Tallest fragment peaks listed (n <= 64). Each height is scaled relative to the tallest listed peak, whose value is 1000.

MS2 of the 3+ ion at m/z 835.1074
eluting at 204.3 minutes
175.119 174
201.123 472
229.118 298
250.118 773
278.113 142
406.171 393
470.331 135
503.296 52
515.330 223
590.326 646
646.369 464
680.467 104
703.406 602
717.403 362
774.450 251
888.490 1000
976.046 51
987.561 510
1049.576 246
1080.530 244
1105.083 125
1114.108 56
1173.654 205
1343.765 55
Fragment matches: [(175.119, "y1"), (503.296, "y4"), (590.326, "y5"), (703.406, "y6"), (774.450, "y7"), (888.490, "y8"), (987.561, "y9"), (1173.654, "y11"), (1343.765, "y13"), (976.046, "y20++"), (1049.576, "y21++"), (278.113, "b2"), (406.171, "b3"), (1105.083, "y22-NH3++"), (250.118, "a2"), (201.123, "internal IS")]
Peptide candidates: {"NYQFSGGLHGVGISVVNALSTQVR": 0.99}
Modifications: none; Bonds covered: 12 of 23; Species: Pseudomonas putida; Order not shown by the fragments: N1-Y2, S5-V11, G12-I13, S14-V15, T21-V23

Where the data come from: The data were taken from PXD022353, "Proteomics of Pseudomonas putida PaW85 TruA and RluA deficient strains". In terms of species, the sample is from Pseudomonas putida KT2440. Recorded for this sample: strain: PaW85 (KT2440 isogenic); material: whole cells; genotype: rluA deletion; medium: M9 glucose + casamino acids; time: mid-log phase. The proteins were cleaved with trypsin. The mass spectrometer used for acquisition was LTQ Orbitrap XL.